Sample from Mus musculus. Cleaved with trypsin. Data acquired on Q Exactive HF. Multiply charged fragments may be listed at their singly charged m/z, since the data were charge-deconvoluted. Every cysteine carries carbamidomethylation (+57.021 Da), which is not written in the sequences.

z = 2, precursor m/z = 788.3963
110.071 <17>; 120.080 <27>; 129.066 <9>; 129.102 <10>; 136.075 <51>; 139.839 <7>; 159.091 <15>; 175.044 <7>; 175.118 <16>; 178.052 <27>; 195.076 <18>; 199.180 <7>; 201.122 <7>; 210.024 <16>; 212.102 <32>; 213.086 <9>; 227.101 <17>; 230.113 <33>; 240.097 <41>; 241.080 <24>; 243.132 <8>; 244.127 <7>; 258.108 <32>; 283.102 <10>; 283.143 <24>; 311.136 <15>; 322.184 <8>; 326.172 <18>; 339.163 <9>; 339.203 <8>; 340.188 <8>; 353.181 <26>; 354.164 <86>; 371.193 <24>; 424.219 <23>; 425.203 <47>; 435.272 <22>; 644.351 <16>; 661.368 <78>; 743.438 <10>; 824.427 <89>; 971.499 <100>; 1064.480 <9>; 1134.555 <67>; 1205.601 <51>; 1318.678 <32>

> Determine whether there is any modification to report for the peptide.
No, nothing to report.

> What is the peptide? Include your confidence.
QELAYFYPELFR
Estimated probability: 99%

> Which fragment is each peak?
120.080,imm F
136.075,imm Y
175.118,y1
227.101,int. PE
230.113,a2
240.097,b2-H2O
241.080,b2-NH3
243.132,int. EL
258.108,b2
283.143,int. YF-CO
311.136,int. YF
322.184,y2
340.188,int. PEL
353.181,b3-H2O
354.164,b3-NH3
371.193,b3
424.219,b4-H2O
425.203,b4-NH3
435.272,y3
644.351,y5-NH3
661.368,y5
824.427,y6
971.499,y7
1134.555,y8
1205.601,y9
1318.678,y10

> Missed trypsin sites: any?
Missed sites: 0.

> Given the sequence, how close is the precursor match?
Compared with the calculated m/z (788.3957), the error amounts to +0.7 ppm.

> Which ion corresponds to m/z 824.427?
That's y6 at m/z 824.427, in other words the last 6 residues (YPELFR), charge 1+.